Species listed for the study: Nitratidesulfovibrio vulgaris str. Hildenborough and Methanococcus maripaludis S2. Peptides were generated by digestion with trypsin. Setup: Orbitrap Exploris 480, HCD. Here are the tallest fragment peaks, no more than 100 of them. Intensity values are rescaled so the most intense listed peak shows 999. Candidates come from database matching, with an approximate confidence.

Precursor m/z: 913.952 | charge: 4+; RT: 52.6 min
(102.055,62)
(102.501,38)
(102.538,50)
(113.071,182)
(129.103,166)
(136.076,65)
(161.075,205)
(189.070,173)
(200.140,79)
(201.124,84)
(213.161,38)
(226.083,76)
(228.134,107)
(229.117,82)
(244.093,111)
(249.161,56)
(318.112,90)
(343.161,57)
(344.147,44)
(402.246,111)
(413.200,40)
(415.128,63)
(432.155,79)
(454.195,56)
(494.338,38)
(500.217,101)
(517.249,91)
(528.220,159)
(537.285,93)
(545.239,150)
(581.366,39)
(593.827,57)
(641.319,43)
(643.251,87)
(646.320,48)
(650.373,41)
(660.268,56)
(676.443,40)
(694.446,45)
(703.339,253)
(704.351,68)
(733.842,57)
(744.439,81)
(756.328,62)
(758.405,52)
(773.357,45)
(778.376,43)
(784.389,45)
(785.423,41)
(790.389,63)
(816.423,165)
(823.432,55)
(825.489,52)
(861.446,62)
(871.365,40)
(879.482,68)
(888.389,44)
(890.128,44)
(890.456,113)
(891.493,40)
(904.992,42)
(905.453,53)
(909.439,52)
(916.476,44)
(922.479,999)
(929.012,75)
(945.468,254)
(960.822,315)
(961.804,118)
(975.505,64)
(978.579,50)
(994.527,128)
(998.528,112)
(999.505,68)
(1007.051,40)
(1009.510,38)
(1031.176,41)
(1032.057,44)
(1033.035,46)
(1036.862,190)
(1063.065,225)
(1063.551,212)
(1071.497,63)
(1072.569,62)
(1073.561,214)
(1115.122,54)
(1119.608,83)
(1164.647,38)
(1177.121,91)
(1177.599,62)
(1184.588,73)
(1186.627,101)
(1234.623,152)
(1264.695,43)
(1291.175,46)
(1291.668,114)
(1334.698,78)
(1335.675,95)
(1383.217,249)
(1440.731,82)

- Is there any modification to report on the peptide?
  No reportable modification.

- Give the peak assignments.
  102.055 (Imm-E) | 161.075 (a_2) | 189.070 (b_2) | 200.140 (internal NL-CO) | 201.124 (internal SL) | 213.161 (internal VI) | 226.083 (internal EN-H2O) | 228.134 (internal NL) | 244.093 (internal EN) | 318.112 (b_3) | 343.161 (y_7-H2O^2) | 344.147 (internal DLD) | 402.246 (y_4) | 415.128 (b_4-NH3) | 432.155 (b_4) | 517.249 (a_5) | 528.220 (b_5-NH3) | 537.285 (y_10^2) | 545.239 (b_5) | 593.827 (y_11^2) | 641.319 (internal PSLDDI) | 643.251 (b_6-NH3) | 646.320 (y_6) | 650.373 (y_12^2) | 660.268 (b_6) | 703.339 (y_7) | 756.328 (b_7-NH3) | 758.405 (y_14^2) | 773.357 (b_7) | 816.423 (y_8) | 823.432 (y_22^3) | 871.365 (b_8-NH3) | 879.482 (y_16^2) | 888.389 (b_8) | 890.128 (y_24^3) | 890.456 (y_24^3+i) | 909.439 (prec-H2O^4) | 922.479 (y_25^3) | 929.012 (y_17^2) | 945.468 (y_9) | 960.822 (y_26^3) | 994.527 (y_18^2) | 998.528 (y_27^3) | 1036.862 (y_28^3) | 1063.065 (y_19^2) | 1073.561 (y_10) | 1119.608 (y_20^2) | 1177.121 (y_21^2) | 1186.627 (y_11) | 1234.623 (y_22^2) | 1291.175 (y_23^2) | 1291.668 (y_23^2+i) | 1334.698 (y_24^2) | 1383.217 (y_25^2) | 1440.731 (y_26^2)

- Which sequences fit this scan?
  GMENLDLDPSLDDIHMVIESELIKELGEDVAGR
Confidence: very strong

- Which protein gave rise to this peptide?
  Argininosuccinate lyase (argH, O74026, Methanococcus maripaludis), residues 70 to 102.

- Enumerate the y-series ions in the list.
  y4, y6, y7, y8, y9, y10, y11, y12, y14, y16, y17, y18, y19, y20, y21, y22, y23, y24, y25, y26, y27 and y28.